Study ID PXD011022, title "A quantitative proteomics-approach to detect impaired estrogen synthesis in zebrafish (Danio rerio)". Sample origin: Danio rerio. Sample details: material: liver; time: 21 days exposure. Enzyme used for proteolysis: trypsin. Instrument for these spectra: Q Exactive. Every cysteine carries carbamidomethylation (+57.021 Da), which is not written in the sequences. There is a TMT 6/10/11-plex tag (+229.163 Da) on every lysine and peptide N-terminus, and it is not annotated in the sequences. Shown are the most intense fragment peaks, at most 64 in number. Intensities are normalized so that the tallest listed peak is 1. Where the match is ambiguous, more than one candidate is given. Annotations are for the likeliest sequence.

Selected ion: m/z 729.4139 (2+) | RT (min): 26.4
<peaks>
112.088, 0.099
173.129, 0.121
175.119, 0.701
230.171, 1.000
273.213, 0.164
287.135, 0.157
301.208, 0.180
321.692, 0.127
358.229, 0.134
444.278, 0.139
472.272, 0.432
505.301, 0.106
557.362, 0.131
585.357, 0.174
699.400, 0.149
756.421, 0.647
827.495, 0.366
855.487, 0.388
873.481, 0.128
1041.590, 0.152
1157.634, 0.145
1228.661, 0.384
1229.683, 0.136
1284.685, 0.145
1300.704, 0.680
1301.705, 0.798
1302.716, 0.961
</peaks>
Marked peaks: 112.088 = immonium R-NH3, 175.119 = y1, 230.171 = intact tag, 273.213 = a1, 287.135 = y2-NH3, 301.208 = b1, 358.229 = b2, 444.278 = a3, 472.272 = b3, 557.362 = a4, 585.357 = b4, 699.400 = b6, 756.421 = b7, 827.495 = a8, 855.487 = b8, 873.481 = y9, 1041.590 = b10, 1157.634 = y12
Rank 1: AGNLGGGVVSIER
Assignment confidence: near certain, 99%
Mods: only the fixed ones | Formula: C59[13C]4H109N18[15N]O20 | Calculated monoisotopic mass: 1456.8201 Da | Matched intensity: 60% | Order not shown by the fragments: V9-S10, I11-E12